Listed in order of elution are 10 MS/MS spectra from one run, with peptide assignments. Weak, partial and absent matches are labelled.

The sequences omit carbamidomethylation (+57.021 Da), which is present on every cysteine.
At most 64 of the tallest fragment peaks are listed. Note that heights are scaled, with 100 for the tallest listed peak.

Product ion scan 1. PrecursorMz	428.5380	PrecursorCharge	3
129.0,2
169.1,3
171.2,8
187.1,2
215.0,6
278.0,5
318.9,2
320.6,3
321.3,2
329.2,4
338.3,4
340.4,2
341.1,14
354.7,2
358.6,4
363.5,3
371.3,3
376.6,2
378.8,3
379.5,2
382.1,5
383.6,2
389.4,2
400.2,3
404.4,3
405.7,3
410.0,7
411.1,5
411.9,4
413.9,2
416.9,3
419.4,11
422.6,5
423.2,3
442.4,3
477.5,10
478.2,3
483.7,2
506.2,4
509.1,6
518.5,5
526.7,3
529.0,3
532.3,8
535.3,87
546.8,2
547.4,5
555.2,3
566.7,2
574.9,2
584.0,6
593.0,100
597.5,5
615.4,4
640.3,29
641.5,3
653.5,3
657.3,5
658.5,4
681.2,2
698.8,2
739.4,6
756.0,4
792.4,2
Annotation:
mz,ion
187.1,a2
215.0,b2
477.5,y8^2+
535.3,y9^2+
593.0,y10^2+
Peptide call: VDDAAYN(+0.98)KQMK
Chance of being right: 0.80
Measured neutral mass: 1282.592 Da

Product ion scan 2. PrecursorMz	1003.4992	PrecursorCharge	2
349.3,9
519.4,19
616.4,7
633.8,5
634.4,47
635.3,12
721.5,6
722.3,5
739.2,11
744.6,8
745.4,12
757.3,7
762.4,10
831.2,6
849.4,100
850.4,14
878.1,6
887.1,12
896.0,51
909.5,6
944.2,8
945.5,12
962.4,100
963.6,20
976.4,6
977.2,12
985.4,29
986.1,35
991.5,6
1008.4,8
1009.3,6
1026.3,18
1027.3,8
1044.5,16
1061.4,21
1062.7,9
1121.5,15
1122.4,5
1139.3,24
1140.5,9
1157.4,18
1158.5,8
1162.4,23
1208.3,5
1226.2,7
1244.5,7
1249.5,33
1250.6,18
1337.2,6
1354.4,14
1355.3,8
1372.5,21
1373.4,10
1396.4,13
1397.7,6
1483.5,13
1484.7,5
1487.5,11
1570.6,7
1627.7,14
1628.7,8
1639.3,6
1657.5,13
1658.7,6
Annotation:
mz,ion
349.3,y3
634.4,y6
635.3,y6 iso1
739.2,b7-H2O
745.4,y7-NH3
757.3,b7
762.4,y7
831.2,y8-H2O
849.4,y8
850.4,y8 iso1
896.0,y17^2+
944.2,y9-H2O
962.4,y9
1026.3,b10-H2O
1044.5,b10 or y10-NH3
1061.4,y10
1139.3,b11-H2O
1157.4,b11
1158.5,b11 iso1
1162.4,y11
1226.2,b12-H2O
1244.5,b12
1249.5,y12
1250.6,y12 iso1
1354.4,b13-H2O
1355.3,b13-H2O iso1
1372.5,b13
1373.4,b13 iso1
1396.4,y13
1483.5,y14
1487.5,b14
1570.6,y15
1627.7,y16
1628.7,y16 iso1
1657.5,b16
1658.7,b16 iso1
Peptide call: SQYGSSFSTVLSQN(+0.98)GLTTK
Chance of being right: 0.98
Monoisotopic mass: 2004.9640 Da
Share of listed intensity explained: 72%
Source protein: Foldase protein PrsA 1 (prsA1, Q88X05)
Measured neutral mass: 2004.984 Da

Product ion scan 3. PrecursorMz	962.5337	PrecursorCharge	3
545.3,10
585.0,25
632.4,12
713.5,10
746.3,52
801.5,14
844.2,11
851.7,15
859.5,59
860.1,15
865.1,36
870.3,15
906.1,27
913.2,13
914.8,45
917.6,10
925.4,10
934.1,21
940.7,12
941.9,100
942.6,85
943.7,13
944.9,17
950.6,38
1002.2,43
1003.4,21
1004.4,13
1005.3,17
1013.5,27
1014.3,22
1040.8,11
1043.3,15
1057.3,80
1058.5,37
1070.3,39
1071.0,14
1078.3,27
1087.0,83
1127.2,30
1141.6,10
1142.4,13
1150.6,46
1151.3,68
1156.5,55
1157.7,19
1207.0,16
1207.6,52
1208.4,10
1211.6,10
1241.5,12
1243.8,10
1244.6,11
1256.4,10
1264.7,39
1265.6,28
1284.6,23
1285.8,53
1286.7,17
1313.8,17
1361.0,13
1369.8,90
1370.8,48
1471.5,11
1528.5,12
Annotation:
mz,ion
545.3,y5
585.0,b6
632.4,y6
746.3,y7
859.5,y8
865.1,b16^2+
914.8,b17^2+
941.9,y17^2+
1002.2,b10
1013.5,b19^2+
1043.3,y19^2+
1057.3,y10
1058.5,y10 iso1
1070.3,b20^2+
1087.0,y20^2+
1127.2,b21^2+
1150.6,y21^2+
1156.5,y11
1157.7,y11 iso1
1207.6,y22^2+
1244.6,b12
1264.7,y23^2+
1284.6,b24^2+
1285.8,y12
1286.7,y12 iso1
1369.8,b26^2+
1471.5,b14
Peptide call: GSLVDIKSSDNQLNKEVVVINSVEGIK as its M+1 isotope
Chance of being right: 0.99
Monoisotopic mass: 2883.5553 Da
Share of listed intensity explained: 60%
Source protein: Prophage P1 protein 2, mitogenic factor, cell surface lipoprotein (lp_0625, F9UL89)
Measured neutral mass: 2884.579 Da (M+1 peak)

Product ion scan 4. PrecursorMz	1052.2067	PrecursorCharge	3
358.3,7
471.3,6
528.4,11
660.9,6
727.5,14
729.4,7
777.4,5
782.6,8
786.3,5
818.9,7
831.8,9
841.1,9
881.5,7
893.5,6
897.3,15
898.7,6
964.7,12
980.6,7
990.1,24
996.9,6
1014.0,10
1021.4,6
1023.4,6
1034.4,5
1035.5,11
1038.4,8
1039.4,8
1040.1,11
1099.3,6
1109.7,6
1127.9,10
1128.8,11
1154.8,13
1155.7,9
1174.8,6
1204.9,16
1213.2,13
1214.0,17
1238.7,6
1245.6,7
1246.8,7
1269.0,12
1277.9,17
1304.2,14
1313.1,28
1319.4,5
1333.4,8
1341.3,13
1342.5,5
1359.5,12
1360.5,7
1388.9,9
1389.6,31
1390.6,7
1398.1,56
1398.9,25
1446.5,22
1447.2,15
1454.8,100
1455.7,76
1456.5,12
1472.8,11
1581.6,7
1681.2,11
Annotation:
mz,ion
358.3,y3
471.3,y4
528.4,y5
727.5,y7
782.6,b14-H2O^2+
841.1,b15^2+
881.5,b7
990.1,b18^2+
1038.4,b19-H2O^2+ or b19-NH3^2+
1127.9,y22-H2O^2+
1128.8,b20^2+
1174.8,y11
1204.9,b22-H2O^2+
1214.0,b22^2+
1245.6,y12
1277.9,b23^2+
1304.2,b24-H2O^2+
1313.1,b24^2+
1359.5,y13
1360.5,y13 iso1
1389.6,b26-H2O^2+ or b26-NH3^2+
1398.1,b26^2+
1446.5,b27-H2O^2+ or y27-NH3^2+
1454.8,y27^2+
1472.8,y14
Peptide call: LMPTFYKN(+0.98)NEGDAVVINANYAVQAGLNPK as its M+2 isotope
Chance of being right: 0.45
Other contenders: LMPTFYKNN(+0.98)EGDAVVINANYAVQAGLNPK as its M+2 isotope, probability 0.40
Source protein: Lipoprotein (lp_2350, F9UQQ2)
Measured neutral mass: 3153.598 Da (M+2 peak)

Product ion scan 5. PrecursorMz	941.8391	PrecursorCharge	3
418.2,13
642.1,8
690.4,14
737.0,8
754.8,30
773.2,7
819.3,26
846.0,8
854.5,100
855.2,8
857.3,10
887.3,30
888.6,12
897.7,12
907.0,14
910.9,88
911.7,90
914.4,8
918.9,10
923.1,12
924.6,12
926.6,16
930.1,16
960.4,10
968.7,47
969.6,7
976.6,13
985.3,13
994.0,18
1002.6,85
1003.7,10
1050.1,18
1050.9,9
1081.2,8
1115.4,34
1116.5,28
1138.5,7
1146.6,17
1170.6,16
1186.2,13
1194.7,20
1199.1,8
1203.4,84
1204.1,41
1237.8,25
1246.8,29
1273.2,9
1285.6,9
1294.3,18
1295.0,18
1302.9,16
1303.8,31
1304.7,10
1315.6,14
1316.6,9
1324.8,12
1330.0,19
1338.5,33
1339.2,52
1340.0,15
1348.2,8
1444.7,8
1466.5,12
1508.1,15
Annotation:
mz,ion
418.2,y4
642.1,y6-NH3
690.4,b12^2+
754.8,b13^2+
773.2,y7
819.3,b14^2+
854.5,b15^2+
887.3,y8 or b8
910.9,b16^2+
968.7,b17^2+ or y17^2+
985.3,y9-NH3
1002.6,y9
1003.7,y9 iso1
1050.1,y18^2+
1115.4,y10
1116.5,y10 iso1
1146.6,b20^2+
1170.6,y20^2+
1199.1,y21^2+
1203.4,b21^2+
1237.8,b22-H2O^2+
1246.8,b22^2+ or y22-H2O^2+
1294.3,b23-H2O^2+
1302.9,b23^2+
1315.6,y12
1316.6,y12 iso1
1339.2,b24^2+
1348.2,y24^2+
1444.7,y13
Peptide call: KLALGLKYYQEAEEALDNNQLSLAK as its M+1 isotope
Chance of being right: 0.95
Monoisotopic mass: 2821.4862 Da
Share of listed intensity explained: 60%
Source protein: Lipoprotein (lp_0473, F9UKV7)
Measured neutral mass: 2822.495 Da (M+1 peak)

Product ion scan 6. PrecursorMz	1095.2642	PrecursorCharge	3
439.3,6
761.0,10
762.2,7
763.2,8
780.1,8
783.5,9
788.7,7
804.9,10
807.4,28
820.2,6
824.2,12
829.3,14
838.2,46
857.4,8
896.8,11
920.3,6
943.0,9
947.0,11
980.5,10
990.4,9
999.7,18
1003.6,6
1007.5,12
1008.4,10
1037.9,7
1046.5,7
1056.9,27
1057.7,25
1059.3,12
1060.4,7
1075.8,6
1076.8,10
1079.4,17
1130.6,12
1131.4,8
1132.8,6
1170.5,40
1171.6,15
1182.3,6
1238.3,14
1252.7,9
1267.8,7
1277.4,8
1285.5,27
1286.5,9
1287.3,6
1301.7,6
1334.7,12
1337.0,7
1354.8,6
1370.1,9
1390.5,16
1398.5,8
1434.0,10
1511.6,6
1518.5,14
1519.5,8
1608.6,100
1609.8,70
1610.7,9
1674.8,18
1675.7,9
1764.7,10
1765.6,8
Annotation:
mz,ion
804.9,y14^2+
807.4,y7
838.2,b16^2+
920.3,y8
943.0,b18^2+
947.0,y17^2+
990.4,y9-NH3 or b19-H2O^2+
999.7,b19^2+
1003.6,y18^2+
1007.5,y9
1037.9,y28^3+
1056.9,b20^2+ or y29^3+
1170.5,y10
1171.6,y10 iso1
1182.3,b22^2+
1238.3,b23^2+
1252.7,y22^2+
1277.4,b12
1285.5,y11
1286.5,y11 iso1
1370.1,y24^2+
1390.5,b13
1398.5,y12
1434.0,y25^2+
1511.6,y13
1518.5,b14 or b28^2+
1608.6,y14
1609.8,y14 iso1
1674.8,b16
1675.7,b16 iso1
1764.7,y16
1765.6,y16 iso1
Peptide call: NGSGTQAYLKEQLKGVPLIDYSLPYEAVTK as its M+1 isotope
Chance of being right: 0.99
Monoisotopic mass: 3281.7184 Da
Share of listed intensity explained: 67%
Source protein: Iron chelatin ABC transporter, substrate binding protein (fhuD, F9USL7)
Measured neutral mass: 3282.771 Da (M+1 peak)

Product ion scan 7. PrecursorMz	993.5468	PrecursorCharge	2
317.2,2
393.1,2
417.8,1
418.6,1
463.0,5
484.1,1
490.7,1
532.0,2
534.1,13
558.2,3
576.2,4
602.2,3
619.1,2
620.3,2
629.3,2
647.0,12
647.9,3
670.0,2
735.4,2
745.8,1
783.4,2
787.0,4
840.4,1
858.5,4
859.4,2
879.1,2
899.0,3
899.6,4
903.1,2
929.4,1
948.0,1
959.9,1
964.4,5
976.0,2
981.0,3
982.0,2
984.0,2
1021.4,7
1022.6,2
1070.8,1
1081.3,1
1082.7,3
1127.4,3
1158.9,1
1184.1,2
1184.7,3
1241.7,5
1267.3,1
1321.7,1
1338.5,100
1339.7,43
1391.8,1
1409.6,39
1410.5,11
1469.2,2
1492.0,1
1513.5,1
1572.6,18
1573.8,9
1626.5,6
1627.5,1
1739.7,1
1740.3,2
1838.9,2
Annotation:
mz,ion
558.2,b5-H2O
576.2,b5
619.1,a6
647.0,b6
647.9,b6 iso1
670.0,y12^2+
787.0,y14^2+
858.5,y8
859.4,y8 iso1
964.4,b9
984.0,precursor-H2O^2+
1021.4,y9
1127.4,b10
1184.7,y10
1241.7,y11
1338.5,y12
1409.6,y13
1410.5,y13 iso1
1572.6,y14
1573.8,y14 iso1
1626.5,b15
1627.5,b15 iso1
1838.9,b17
Peptide call: IDAIYAPGYYSEIGLIVK as its M+1 isotope
Chance of being right: 0.99
Monoisotopic mass: 1984.0557 Da
Share of listed intensity explained: 66%
Source protein: Branched-chain amino acid ABC transporter,substrate binding protein (livA, F9USB7)
Measured neutral mass: 1985.079 Da (M+1 peak)

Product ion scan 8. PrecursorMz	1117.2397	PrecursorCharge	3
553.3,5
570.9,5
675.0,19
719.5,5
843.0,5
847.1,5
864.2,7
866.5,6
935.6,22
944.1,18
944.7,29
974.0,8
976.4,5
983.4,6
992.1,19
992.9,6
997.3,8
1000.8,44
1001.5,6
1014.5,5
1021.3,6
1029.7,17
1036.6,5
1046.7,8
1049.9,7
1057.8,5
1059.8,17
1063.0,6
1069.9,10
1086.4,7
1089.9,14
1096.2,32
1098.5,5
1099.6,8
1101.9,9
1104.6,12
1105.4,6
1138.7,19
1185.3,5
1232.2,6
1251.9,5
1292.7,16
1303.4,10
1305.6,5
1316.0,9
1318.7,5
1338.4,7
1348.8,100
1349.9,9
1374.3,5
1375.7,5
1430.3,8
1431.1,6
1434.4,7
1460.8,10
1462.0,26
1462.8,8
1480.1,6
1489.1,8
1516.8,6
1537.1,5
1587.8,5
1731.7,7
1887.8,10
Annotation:
mz,ion
675.0,y12^2+
719.5,y7
866.5,b15^2+
935.6,b17-H2O^2+
944.7,b17^2+
992.1,b18-H2O^2+
1000.8,b18^2+
1049.9,b19^2+
1138.7,y10
1316.0,b23^2+
1338.4,y24^2+
1348.8,y12
1349.9,y12 iso1
1430.3,b26^2+
1460.8,a13
1462.0,y13
1462.8,y13 iso1
1489.1,y27^2+
1587.8,b29^2+
1887.8,b17
Peptide call: WADMVAAEKQLMNDQGVIPIYQQASATLTR as its M+1 isotope
Chance of being right: 0.85
Monoisotopic mass: 3347.6642 Da
Share of listed intensity explained: 51%
Source protein: Oligopeptide ABC transporter, substrate binding protein (oppA, F9UN51)
Measured neutral mass: 3348.697 Da (M+1 peak)

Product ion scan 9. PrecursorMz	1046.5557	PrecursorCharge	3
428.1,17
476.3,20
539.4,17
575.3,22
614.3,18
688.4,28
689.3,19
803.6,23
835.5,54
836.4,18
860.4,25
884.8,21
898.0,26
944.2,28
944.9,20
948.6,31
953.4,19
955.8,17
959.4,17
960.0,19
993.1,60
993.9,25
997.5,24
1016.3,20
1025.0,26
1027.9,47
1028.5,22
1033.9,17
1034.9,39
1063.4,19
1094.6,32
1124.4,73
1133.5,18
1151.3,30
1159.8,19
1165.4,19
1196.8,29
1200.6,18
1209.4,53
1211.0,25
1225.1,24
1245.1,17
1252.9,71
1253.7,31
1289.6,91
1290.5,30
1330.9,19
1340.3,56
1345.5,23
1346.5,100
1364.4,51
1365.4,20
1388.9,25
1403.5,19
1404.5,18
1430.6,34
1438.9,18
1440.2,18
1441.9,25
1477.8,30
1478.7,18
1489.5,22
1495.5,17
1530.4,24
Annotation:
mz,ion
476.3,y4
575.3,y5
614.3,b6-H2O
688.4,y6
803.6,y14^2+
835.5,y7
836.4,y7 iso1
944.2,b18^2+
948.6,y8
997.5,b28^3+
1094.6,b21^2+
1124.4,y20^2+
1151.3,b22^2+
1200.6,b12-H2O
1209.4,y22^2+
1252.9,y23^2+
1330.9,b25^2+
1403.5,y25^2+
1438.9,y26^2+
1477.8,y13
1478.7,y13 iso1
1489.5,y27^2+
1495.5,b28^2+
Peptide call: SATADWSAVSLEKLAKLDADDIFLVNSQK as its M+2 isotope
Chance of being right: 0.99
Monoisotopic mass: 3134.6136 Da
Share of listed intensity explained: 37%
Source protein: Iron chelatin ABC transporter, substrate binding protein (fhuD, F9USL7)
Measured neutral mass: 3136.645 Da (M+2 peak)

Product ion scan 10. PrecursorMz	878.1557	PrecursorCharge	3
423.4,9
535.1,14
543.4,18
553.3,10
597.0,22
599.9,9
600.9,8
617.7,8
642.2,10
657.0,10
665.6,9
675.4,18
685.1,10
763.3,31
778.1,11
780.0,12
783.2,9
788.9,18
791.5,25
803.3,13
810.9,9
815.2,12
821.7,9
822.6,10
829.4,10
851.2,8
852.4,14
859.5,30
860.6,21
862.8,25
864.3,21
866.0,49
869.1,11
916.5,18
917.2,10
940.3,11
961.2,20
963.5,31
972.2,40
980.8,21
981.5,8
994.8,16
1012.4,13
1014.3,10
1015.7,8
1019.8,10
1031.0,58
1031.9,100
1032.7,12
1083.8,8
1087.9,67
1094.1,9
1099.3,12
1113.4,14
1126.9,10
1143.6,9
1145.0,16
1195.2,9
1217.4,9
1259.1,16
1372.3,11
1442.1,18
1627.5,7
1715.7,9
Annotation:
mz,ion
553.3,b6-NH3
675.4,y5
788.9,y13^2+
803.3,y6
852.4,y14^2+
916.5,y15^2+
980.8,y16^2+
1031.0,y17^2+
1087.9,y18^2+
1145.0,y19^2+
1195.2,y20^2+
Peptide call: AGITNLTQQQLIQIFTGKVTNWR as its M+2 isotope
Chance of being right: 0.55
Other contenders: AGITN(+0.98)LTQQQLIQIFTGKVTNWR as its M+1 isotope, probability 0.35; AGITNLTQ(+0.98)QQLIQIFTGKVTNWR as its M+1 isotope, probability 0.05
Source protein: Phosphate-binding protein (pstE, F9ULX3)
Measured neutral mass: 2631.445 Da (M+2 peak)

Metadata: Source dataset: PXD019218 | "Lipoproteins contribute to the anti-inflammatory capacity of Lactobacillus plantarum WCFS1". The material is from Lactiplantibacillus plantarum WCFS1. Lactobacillus plantarum WCFS1 wild type and its lgt (prolipoprotein diacylglyceryl transferase) deletion mutant were compared by proteomics of culture supernatant proteins. The aim was to see how loss of lipoprotein acylation changes the secreted proteins, including release of lipoproteins. The sample: strain: WCFS1; material: culture supernatant proteins; medium: chemically defined medium; extract: TCA precipitation, SDS-PAGE gel slices; genotype: lgt deletion mutant; fraction: gel slice 5. Digestion of the proteins employed trypsin. Fragmentation by CID; spectra measured on LTQ Orbitrap. Fragment m/z values are accurate only to about 0.5.